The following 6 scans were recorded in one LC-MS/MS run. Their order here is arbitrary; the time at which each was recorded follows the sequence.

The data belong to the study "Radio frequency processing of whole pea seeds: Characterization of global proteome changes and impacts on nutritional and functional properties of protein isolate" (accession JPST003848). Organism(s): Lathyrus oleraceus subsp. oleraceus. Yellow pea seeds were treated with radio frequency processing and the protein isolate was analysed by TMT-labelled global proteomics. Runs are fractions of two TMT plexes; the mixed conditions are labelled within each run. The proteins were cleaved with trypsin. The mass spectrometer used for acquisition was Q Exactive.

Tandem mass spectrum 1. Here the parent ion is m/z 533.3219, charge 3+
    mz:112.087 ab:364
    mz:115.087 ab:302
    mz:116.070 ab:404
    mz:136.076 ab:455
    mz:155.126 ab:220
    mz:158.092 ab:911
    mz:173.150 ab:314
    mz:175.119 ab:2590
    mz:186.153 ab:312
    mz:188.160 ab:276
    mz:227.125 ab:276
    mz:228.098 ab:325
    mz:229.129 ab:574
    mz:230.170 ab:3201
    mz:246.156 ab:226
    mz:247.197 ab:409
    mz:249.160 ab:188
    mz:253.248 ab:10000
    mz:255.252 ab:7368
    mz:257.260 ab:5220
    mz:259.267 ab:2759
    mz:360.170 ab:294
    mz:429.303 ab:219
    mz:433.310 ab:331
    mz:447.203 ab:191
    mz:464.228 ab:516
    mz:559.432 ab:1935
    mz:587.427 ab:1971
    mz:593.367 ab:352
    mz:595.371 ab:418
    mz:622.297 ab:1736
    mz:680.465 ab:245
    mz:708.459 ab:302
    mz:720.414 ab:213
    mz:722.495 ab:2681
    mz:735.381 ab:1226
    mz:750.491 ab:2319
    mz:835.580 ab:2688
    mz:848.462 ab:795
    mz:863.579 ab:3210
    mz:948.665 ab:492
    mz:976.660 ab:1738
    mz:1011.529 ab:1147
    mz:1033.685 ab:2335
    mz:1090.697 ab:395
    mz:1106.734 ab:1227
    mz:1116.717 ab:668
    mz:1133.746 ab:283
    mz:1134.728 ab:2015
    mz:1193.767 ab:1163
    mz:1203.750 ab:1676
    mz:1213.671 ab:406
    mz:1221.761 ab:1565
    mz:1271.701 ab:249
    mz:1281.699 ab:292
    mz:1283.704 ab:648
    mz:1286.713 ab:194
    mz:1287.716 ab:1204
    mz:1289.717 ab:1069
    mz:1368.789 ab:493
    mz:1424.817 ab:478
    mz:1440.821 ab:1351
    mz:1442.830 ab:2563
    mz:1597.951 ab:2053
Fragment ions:
y1+: 175.119
y2+: 246.156
y4+: 464.228
y6+: 622.297
y7+: 735.381
y8+: 848.462
y9+: 1011.529
b1+: 587.427
b2+: 750.491
b3+: 863.579
b4+: 976.660
b5+: 1033.685
b6+: 1134.728
b7+: 1221.761
y1-NH3+: 158.092
y2-NH3+: 229.129
y3-NH3+: 360.170
y4-NH3+: 447.203
b6-H2O+: 1116.717
b7-H2O+: 1203.750
a1+: 559.432
a2+: 722.495
a3+: 835.580
a4+: 948.665
a6+: 1106.734
a7+: 1193.767
precursor+: 1597.951
immonium R-NH3: 112.087
immonium Y: 136.076
cleaved tag: 230.170
Top hit: (tmt)-K(tmt)YLLGTSMAR
Probability: 99%
Elution time: 44.5 minutes

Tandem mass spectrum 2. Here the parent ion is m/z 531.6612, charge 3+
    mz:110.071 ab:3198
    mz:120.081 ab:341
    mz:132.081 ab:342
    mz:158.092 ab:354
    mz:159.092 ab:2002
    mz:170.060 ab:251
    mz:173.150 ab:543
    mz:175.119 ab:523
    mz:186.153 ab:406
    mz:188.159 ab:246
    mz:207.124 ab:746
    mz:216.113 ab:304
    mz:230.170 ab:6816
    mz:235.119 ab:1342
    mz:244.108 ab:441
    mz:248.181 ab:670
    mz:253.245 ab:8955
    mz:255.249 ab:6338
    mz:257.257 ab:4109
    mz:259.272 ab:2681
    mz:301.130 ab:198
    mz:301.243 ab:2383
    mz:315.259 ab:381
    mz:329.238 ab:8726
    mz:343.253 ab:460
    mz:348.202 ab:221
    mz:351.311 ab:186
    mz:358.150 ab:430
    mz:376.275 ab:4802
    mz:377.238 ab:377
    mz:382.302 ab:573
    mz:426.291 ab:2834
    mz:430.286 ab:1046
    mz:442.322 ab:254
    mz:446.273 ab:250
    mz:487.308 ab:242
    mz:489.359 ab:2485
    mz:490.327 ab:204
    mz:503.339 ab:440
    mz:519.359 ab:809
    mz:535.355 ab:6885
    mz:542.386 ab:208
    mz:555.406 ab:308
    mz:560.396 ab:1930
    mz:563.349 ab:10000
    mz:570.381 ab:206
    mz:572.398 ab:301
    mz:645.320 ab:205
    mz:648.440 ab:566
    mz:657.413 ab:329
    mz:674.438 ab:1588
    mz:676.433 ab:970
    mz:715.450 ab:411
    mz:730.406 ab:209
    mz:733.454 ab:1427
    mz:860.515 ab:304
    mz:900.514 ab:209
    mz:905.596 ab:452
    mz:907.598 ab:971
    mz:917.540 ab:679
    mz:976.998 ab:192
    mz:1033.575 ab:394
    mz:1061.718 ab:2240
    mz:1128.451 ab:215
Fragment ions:
y1+: 376.275
y2+: 489.359
y3+: 560.396
y4+: 674.438
y5+: 860.515
y6+: 917.540
b1+: 329.238
b2+: 426.291
b3+: 563.349
b4+: 676.433
b5+: 733.454
b7+: 1033.575
y3-H2O+: 542.386
y4-NH3+: 657.413
y6-NH3+: 900.514
b5-H2O+: 715.450
a1+: 301.243
a3+: 535.355
a4+: 648.440
internal-PH-CO: 207.124
internal-GW-CO: 216.113
internal-PH: 235.119
internal-GW: 244.108
internal-WN: 301.130
internal-PHI: 348.202
internal-GWN: 358.150
immonium H: 110.071
immonium W: 159.092
cleaved tag: 230.170
Top hit: (tmt)-VPHIGWNALK(tmt)
Probability: 99%
Elution time: 55.1 minutes

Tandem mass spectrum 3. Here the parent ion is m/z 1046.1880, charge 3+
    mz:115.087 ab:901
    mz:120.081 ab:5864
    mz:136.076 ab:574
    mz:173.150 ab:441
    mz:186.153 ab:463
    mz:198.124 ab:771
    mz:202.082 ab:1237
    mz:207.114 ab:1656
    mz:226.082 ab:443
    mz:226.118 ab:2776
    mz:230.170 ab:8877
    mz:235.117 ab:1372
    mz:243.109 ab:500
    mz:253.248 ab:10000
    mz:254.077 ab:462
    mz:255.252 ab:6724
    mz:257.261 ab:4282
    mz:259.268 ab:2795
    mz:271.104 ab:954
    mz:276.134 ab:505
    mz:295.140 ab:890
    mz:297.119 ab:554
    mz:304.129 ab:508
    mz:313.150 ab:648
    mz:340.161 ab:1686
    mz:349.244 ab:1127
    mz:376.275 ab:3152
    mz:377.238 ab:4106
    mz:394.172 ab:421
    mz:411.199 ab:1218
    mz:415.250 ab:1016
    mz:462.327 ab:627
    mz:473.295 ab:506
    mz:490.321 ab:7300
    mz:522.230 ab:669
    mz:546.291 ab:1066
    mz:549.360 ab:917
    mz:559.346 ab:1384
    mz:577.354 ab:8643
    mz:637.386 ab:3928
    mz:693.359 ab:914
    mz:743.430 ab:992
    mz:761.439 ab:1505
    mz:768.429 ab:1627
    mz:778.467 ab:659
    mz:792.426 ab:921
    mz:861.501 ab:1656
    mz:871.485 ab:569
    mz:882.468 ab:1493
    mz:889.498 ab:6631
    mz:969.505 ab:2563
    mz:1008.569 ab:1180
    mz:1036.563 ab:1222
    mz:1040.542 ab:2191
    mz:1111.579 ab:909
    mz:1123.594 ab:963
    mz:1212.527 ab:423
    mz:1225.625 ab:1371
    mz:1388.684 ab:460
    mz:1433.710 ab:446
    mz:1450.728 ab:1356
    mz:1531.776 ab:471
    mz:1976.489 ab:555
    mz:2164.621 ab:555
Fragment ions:
y1+: 376.275
y3+: 637.386
y4+: 768.429
y5+: 882.468
y6+: 969.505
y7+: 1040.542
y8+: 1111.579
y9+: 1225.625
y11+: 1450.728
b1+: 377.238
b2+: 490.321
b3+: 577.354
b5+: 761.439
b6+: 889.498
b7+: 1036.563
b8+: 1123.594
y2-NH3+: 473.295
y11-NH3+: 1433.710
b3-H2O+: 559.346
b5-H2O+: 743.430
b6-H2O+: 871.485
a1+: 349.244
a2+: 462.327
a3+: 549.360
a6+: 861.501
a7+: 1008.569
internal-QP-CO: 198.124
internal-SN: 202.082
internal-QP: 226.118
internal-QN: 243.109
internal-QF: 276.134
internal-PSQ-H2O: 295.140
internal-PSQ: 313.150
internal-PQN: 340.161
internal-PQNA: 411.199
immonium F: 120.081
cleaved tag: 230.170
Top hit: (tmt)-FLSPSQFSNSSFQPQNAASNMFNK(tmt)
Probability: 99%
Elution time: 77.0 minutes

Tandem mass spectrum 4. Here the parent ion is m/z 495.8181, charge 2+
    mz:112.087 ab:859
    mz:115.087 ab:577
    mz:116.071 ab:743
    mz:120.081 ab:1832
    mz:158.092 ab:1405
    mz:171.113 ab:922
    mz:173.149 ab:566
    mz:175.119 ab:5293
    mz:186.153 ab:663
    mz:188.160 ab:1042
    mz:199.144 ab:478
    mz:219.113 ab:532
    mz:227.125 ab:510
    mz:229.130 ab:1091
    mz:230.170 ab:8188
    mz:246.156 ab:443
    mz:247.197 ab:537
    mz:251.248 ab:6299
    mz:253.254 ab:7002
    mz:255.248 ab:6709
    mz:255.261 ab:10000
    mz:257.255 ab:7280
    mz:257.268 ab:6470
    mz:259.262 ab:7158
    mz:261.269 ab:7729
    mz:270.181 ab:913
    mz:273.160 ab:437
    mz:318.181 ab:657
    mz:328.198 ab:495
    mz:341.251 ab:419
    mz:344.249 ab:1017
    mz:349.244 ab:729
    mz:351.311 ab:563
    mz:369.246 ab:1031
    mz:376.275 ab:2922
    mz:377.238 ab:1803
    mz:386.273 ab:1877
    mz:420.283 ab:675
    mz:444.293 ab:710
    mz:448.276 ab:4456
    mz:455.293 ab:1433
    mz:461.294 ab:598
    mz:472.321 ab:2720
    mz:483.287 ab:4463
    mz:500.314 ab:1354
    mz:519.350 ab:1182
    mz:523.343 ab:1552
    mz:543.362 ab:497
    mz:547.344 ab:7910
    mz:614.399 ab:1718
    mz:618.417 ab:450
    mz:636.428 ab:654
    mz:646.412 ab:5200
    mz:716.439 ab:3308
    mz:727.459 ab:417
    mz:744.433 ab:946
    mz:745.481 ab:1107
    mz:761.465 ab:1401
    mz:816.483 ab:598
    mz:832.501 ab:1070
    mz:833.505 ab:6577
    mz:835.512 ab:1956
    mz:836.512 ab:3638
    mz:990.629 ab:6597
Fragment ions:
y1+: 175.119
y2+: 246.156
y4+: 444.293
y5+: 543.362
y6+: 614.399
b1+: 377.238
b2+: 448.276
b3+: 547.344
b4+: 646.412
b5+: 745.481
y1-NH3+: 158.092
y2-NH3+: 229.130
y3-NH3+: 328.198
a1+: 349.244
a2+: 420.283
a3+: 519.350
a4+: 618.417
precursor+: 990.629
internal-AVV: 270.181
immonium R-NH3: 112.087
immonium F: 120.081
cleaved tag: 230.170
Top hit: (tmt)-FAVVVAR
Probability: 99%
Elution time: 47.6 minutes

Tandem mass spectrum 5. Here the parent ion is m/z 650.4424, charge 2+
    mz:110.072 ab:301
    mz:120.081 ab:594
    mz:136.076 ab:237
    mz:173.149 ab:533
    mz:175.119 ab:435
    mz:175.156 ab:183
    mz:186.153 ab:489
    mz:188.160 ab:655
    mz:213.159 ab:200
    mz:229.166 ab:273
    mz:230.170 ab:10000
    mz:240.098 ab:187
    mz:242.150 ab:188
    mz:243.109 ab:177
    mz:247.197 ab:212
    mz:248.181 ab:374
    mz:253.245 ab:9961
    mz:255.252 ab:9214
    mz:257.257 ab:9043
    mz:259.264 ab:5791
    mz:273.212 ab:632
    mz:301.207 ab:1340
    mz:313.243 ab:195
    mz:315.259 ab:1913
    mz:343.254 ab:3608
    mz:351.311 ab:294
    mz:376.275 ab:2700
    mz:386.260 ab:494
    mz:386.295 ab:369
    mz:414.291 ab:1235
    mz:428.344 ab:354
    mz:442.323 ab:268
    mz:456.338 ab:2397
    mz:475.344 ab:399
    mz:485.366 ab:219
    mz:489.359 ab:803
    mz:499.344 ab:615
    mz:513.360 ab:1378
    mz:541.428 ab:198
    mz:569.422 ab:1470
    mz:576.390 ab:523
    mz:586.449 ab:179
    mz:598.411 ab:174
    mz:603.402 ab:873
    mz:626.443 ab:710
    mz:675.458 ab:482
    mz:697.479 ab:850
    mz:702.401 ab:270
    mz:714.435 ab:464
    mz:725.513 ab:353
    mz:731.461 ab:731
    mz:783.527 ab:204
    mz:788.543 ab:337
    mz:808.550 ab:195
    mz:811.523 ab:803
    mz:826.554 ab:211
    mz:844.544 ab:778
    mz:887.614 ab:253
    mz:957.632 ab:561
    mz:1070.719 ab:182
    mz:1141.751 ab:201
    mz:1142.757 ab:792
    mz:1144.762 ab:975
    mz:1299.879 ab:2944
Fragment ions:
y1+: 376.275
y2+: 489.359
y3+: 603.402
y4+: 731.461
y5+: 844.544
y6+: 957.632
b1+: 343.254
b2+: 456.338
b3+: 569.422
b4+: 697.479
b5+: 811.523
y4-NH3+: 714.435
a1+: 315.259
a2+: 428.344
a3+: 541.428
a5+: 783.527
precursor+: 1299.879
cleaved tag: 230.170
Top hit: (tmt)-LLLQNLK(tmt)
Probability: 98%
Elution time: 62.2 minutes

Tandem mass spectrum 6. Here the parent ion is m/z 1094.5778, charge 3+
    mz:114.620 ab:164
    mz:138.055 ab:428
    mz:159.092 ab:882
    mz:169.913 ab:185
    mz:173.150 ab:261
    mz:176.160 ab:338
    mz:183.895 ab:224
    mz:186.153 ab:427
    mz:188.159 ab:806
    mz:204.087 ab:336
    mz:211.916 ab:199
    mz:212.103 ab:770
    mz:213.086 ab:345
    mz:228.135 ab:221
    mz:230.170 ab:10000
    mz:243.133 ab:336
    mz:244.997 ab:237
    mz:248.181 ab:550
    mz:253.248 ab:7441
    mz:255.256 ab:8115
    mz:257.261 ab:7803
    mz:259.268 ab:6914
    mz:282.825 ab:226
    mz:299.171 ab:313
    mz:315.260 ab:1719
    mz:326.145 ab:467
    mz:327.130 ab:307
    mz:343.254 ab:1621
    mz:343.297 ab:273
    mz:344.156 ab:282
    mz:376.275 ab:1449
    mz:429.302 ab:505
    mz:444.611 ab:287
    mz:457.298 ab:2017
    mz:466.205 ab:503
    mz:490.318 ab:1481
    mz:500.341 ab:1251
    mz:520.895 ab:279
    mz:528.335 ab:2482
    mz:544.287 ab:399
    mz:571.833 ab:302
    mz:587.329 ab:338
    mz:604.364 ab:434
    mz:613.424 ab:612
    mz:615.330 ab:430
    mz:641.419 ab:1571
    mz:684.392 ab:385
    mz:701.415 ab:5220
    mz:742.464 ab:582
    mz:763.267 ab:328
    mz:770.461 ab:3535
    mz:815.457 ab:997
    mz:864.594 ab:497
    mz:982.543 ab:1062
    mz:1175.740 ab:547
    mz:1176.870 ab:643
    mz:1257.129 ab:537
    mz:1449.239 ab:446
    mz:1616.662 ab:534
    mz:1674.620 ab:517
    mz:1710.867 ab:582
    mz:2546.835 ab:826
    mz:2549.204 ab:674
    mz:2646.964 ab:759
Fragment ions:
y1+: 376.275
y2+: 490.318
y3+: 604.364
y4+: 701.415
y5+: 815.457
b1+: 343.254
b2+: 457.298
b3+: 528.335
b4+: 641.419
b5+: 770.461
b7+: 982.543
y3-NH3+: 587.329
y4-NH3+: 684.392
a1+: 315.260
a2+: 429.302
a3+: 500.341
a4+: 613.424
a5+: 742.464
internal-GGL: 228.135
internal-NAL: 299.171
internal-NPN: 326.145
internal-PDN: 327.130
immonium W: 159.092
cleaved tag: 230.170
Top hit: (tmt)-LNALEPDNRIESEGGLIETWNPNNK(tmt)
Probability: 99%
Elution time: 69.1 minutes